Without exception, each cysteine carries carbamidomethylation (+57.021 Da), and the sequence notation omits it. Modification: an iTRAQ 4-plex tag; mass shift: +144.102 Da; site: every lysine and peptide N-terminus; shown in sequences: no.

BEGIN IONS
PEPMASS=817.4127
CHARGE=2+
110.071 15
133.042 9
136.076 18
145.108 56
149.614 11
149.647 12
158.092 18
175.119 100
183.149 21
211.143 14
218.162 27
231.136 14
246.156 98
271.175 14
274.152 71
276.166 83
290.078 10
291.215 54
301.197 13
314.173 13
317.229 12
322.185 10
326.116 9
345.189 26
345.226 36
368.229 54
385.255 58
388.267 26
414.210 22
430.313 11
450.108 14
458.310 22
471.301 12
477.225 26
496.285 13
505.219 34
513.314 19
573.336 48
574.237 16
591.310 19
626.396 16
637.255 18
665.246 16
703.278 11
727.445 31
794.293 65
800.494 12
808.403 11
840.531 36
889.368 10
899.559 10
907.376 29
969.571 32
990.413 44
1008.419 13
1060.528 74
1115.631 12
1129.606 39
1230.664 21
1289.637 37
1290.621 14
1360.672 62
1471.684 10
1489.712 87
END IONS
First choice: EACCELTLQPLR, 99%
Theoretical neutral mass: 1632.8085 Da
Explained intensity: 60%
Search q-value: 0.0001
Protein: Uroporphyrinogen decarboxylase (Urod, P70697)
Location: 63-74
Cleavage: one end was not made by the enzyme
Stretches of unproven order: P10-L11
Peak labels: 175.119 (y1), 385.255 (y3), 513.314 (y4), 626.396 (y5), 727.445 (y6), 840.531 (y7), 969.571 (y8), 1129.606 (y9), 1289.637 (y10), 1360.672 (y11), 274.152 (b1), 345.189 (b2), 505.219 (b3), 665.246 (b4), 794.293 (b5), 907.376 (b6), 1008.419 (b7), 158.092 (y1-17), 271.175 (y2-17), 368.229 (y3-17), 496.285 (y4-17), 889.368 (b6-18), 990.413 (b7-18), 246.156 (a1), 477.225 (a3), 637.255 (a4), 808.403 (p-18^2), 183.149 (internal PL-28), 211.143 (internal PL), 290.078 (internal CE), 450.108 (internal CCE), 133.042 (imm(C(cam))), 145.108 (cleaved tag)

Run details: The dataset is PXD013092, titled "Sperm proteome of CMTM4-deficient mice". Sampled organism(s): Mus musculus. The digest was prepared with trypsin. MS used: Q Exactive.